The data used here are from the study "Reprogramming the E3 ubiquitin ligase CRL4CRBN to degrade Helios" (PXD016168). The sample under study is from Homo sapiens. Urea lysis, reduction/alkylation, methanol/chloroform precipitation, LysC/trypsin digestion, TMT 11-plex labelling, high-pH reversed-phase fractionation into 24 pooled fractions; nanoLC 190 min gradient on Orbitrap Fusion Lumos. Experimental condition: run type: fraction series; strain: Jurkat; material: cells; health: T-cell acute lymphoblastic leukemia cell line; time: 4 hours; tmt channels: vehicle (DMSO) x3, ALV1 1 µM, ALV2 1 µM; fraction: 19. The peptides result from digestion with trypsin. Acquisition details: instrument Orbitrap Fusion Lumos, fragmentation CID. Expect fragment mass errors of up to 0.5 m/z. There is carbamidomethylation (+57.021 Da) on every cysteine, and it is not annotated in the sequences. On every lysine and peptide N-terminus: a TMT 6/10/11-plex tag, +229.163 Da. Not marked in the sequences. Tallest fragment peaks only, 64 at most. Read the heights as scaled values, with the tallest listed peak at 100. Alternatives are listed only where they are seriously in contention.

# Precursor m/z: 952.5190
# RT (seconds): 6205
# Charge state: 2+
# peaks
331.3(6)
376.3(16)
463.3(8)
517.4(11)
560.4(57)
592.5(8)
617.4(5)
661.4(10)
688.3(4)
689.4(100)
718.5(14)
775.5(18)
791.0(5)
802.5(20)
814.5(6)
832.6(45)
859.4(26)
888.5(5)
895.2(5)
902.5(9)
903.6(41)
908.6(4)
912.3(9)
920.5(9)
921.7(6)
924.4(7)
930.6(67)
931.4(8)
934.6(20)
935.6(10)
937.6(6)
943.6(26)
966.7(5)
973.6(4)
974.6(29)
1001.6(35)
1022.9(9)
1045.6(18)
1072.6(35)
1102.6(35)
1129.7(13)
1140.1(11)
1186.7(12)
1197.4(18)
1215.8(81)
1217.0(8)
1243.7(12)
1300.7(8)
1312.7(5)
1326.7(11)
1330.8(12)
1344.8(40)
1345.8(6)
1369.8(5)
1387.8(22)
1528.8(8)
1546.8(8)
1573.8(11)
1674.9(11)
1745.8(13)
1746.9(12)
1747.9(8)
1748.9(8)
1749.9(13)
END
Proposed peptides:
  TWGDLGAAAGGGTPSK 0.99
Chemical formula: C78[13C]8H136N20[15N]2O26; Calculated mass: 1903.0205 Da; Observed mass: 1903.023 Da
Peaks accounted for:
y1	376.3
y2	463.3
y3	560.4
y4	661.4
y5	718.5
y6	775.5
y7	832.6
y8	903.6
y9	974.6
y10	1045.6
y11	1102.6
y12	1215.8
y13	1330.8
y14	1387.8
y15	1573.8
b1	331.3
b2	517.4
b4	689.4
b5	802.5
b6	859.4
b7	930.6
b8	1001.6
b9	1072.6
b10	1129.7
b11	1186.7
b12	1243.7
b13	1344.8
b15	1528.8
y7-H2O	814.5
y13-H2O	1312.7
y14-H2O	1369.8
b13-H2O	1326.7
a7	902.5
a8	973.6
p-H2O^2+	943.6
b7 iso1	931.4
y12 iso1	1217.0
b13 iso1	1345.8